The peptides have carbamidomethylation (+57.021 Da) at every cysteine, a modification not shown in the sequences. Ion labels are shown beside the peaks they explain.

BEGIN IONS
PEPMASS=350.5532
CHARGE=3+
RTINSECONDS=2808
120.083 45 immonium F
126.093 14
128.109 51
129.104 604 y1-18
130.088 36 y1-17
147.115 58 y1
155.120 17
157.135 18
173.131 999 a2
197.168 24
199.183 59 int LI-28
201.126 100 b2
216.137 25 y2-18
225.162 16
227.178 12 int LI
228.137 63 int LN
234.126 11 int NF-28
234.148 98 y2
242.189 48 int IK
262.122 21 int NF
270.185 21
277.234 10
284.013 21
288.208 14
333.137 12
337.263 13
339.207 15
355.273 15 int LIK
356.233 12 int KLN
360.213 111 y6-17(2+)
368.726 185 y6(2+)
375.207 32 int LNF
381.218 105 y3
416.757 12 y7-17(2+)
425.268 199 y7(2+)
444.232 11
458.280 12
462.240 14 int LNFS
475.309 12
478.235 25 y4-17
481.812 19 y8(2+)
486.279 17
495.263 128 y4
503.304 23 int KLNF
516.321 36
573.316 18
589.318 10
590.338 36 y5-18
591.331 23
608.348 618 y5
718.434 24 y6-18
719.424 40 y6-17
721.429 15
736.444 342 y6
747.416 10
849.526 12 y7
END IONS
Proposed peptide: SLIKLNFSK - 99%
Modifications: none
Formula: C49H84N12O13
Monoisotopic mass: 1048.6281 Da
Matched intensity: 91%
Neutral mass: 1048.638 Da

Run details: Organism(s): Homo sapiens. The peptides result from digestion with trypsin. Fragmentation mode: HCD.